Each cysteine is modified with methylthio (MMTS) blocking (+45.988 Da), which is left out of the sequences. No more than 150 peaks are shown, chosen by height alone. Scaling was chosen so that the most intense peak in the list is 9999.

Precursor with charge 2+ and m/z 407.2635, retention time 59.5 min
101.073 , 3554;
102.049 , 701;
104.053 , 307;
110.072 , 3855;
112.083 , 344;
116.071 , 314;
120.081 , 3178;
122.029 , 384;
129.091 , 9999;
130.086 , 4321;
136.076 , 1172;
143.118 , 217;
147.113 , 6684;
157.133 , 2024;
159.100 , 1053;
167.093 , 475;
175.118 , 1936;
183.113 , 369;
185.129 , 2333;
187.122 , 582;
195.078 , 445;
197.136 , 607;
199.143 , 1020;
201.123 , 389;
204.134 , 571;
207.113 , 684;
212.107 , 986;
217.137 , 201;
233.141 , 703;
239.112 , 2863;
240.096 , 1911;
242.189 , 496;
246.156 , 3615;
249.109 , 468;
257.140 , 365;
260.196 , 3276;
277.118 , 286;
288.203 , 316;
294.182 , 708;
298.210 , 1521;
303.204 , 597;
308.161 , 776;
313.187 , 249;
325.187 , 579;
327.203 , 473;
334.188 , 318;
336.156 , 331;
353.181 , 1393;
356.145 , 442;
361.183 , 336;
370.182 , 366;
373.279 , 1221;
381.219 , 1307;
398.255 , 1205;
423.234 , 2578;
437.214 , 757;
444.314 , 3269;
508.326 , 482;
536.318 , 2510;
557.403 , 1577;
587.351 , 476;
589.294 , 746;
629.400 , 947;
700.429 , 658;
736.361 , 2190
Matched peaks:
y1	147.113
y2	260.196
y3	373.279
y4	444.314
y5	557.403
y1-NH3	130.086
b2-H2O	239.112
b2-NH3	240.096
b3-NH3	353.181
b4-H2O	423.234
b5-H2O	536.318
precursor-H2O++	398.255
IAL internal	298.210
QIA internal	313.187
Sequence: QQIALLK
Match confidence: good
Not ruled out: IALNVVGK, speculative
PTMs: none | Theoretical neutral mass: 812.5120 Da | Precursor error: +0.6 ppm | Intensity explained: 38% | Cleavages seen: 5 of 6 | Precursor neutral mass: 812.512 Da

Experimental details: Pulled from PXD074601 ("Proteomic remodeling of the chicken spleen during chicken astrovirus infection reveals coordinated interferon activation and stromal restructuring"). Species sampled: Gallus gallus. Sample conditions: strain: specific-pathogen-free White Leghorn; material: spleen; time: 4 days post-infection. The digesting enzyme was trypsin. Instrument: Q Exactive.